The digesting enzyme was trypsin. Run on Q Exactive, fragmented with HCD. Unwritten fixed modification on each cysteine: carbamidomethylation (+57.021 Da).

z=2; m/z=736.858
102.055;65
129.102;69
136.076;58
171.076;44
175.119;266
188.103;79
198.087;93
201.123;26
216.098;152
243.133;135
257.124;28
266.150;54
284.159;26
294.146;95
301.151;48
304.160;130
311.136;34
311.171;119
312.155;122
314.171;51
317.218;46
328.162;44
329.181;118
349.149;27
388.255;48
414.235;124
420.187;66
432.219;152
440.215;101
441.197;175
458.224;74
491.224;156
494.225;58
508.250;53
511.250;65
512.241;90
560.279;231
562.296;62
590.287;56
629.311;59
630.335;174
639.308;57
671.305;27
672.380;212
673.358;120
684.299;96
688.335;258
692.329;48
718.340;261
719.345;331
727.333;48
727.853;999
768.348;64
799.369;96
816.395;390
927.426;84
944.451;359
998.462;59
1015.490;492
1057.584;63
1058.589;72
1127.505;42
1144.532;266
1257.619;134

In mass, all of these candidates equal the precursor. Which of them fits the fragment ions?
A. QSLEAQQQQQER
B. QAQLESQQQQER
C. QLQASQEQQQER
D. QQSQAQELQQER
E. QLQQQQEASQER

The answer is A, QSLEAQQQQQER.

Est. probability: 0.99
Assigned peaks: [(102.055, "immonium E"), (175.119, "y1"), (188.103, "a2"), (198.087, "b2-18"), (201.123, "internal SL"), (216.098, "b2"), (243.133, "internal LE"), (257.124, "internal QQ"), (304.160, "y2"), (311.171, "b3-18"), (312.155, "b3-17"), (314.171, "internal LEA"), (328.162, "internal AQQ"), (329.181, "b3"), (432.219, "y3"), (440.215, "b4-18"), (441.197, "b4-17"), (458.224, "b4"), (508.250, "y8^2"), (511.250, "b5-18"), (560.279, "y4"), (629.311, "y10^2"), (639.308, "b6-18"), (671.305, "y5-17"), (688.335, "y5"), (727.853, "parent-18^2"), (768.348, "b7-17"), (799.369, "y6-17"), (816.395, "y6"), (927.426, "y7-17"), (944.451, "y7"), (998.462, "y8-17"), (1015.490, "y8"), (1127.505, "y9-17"), (1144.532, "y9"), (1257.619, "y10")]